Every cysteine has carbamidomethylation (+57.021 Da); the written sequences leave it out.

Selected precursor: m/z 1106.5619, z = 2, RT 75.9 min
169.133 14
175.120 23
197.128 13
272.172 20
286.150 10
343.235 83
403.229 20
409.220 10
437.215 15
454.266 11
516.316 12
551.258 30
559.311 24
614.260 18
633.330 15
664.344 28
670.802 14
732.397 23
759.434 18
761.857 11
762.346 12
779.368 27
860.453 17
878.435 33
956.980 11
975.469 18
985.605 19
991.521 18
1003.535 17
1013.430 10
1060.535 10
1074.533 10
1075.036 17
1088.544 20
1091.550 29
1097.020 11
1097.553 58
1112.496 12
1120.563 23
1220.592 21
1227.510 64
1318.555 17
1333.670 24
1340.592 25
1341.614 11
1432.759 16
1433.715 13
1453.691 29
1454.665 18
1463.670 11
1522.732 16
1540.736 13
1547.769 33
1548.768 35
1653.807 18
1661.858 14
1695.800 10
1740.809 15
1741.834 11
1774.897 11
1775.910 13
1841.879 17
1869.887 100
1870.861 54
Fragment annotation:
m/z 343.24: y3
m/z 559.31: y5
m/z 759.43: y7
m/z 985.61: y9
m/z 286.15: b2
m/z 1013.43: b8
m/z 1112.50: b9
m/z 1227.51: b10
m/z 614.26: b10++
m/z 1340.59: b11
m/z 670.80: b11++
m/z 1453.69: b12
m/z 1540.74: b13
m/z 1653.81: b14
m/z 1740.81: b15
m/z 1869.89: b16
m/z 454.27: y4-H2O
m/z 1522.73: b13-H2O
m/z 761.86: b13-H2O++
m/z 762.35: b13-NH3++
m/z 975.47: b17-NH3++
m/z 1841.88: a16
m/z 1097.55: parent-H2O++
m/z 169.13: internal-PV-CO
m/z 197.13: internal-PV
Match: REPENEEEVDILSLSEPVK, probability 95%
Mods: none
Formula: C94H154N24O37
Calculated mass: 2211.0907 Da
Mass error: +8.4 ppm
Bonds covered: 10 of 18
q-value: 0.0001
Protein: YEATS domain-containing protein 2 (YEATS2, Q9ULM3)
Protein's organism: Homo sapiens
Order taken from the database: R1-E2, P3-E8, P17-K19

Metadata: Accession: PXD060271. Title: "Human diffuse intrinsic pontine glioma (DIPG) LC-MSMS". Taxonomy: Homo sapiens. Sample conditions: material: cells; extract: anti-Flag immunoprecipitation. The protease used was trypsin. The peptide ions were fragmented by HCD; the mass spectrometer was Q Exactive HF.